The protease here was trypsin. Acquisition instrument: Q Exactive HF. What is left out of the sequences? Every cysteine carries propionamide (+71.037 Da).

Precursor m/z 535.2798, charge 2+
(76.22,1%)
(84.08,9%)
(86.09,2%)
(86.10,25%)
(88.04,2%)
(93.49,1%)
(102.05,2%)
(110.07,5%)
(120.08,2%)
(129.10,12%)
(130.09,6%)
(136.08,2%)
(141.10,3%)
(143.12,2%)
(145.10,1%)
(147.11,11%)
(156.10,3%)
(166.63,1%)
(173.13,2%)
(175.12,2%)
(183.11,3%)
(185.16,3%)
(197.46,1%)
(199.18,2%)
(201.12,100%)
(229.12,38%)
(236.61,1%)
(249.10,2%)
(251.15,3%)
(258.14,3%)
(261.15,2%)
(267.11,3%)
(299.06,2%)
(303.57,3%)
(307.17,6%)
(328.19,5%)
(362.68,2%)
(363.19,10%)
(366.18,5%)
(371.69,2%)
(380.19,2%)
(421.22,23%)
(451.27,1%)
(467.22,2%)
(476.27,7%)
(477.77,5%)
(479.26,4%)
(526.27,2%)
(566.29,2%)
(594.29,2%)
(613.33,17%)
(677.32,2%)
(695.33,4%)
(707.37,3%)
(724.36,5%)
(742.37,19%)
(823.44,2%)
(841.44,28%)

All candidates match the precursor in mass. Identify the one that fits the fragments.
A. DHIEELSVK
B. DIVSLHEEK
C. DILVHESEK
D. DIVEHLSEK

D, i.e. DIVEHLSEK. The number of matched b and y ions is 3 for A, 8 for B, 7 for C and 14 for D.

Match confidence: almost certain
Matched peaks:
84.08  immonium K-NH3
86.10  immonium L/I
88.04  a(1)
102.05  immonium E
110.07  immonium H
129.10  y(1)-H2O
130.09  y(1)-NH3
147.11  y(1)
201.12  a(2)
229.12  b(2)
249.10  internal-EH-H2O
251.15  internal-HL
258.14  y(2)-H2O
267.11  internal-EH
307.17  y(5)²⁺
328.19  b(3)
362.68  y(6)-H2O²⁺
363.19  y(3)
366.18  internal-VEH
371.69  y(6)²⁺
380.19  internal-EHL
421.22  y(7)²⁺
467.22  internal-EHLS
476.27  y(4)
477.77  y(8)²⁺
479.26  internal-IVEH
566.29  a(5)
594.29  b(5)
613.33  y(5)
707.37  b(6)
724.36  y(6)-H2O
742.37  y(6)
841.44  y(7)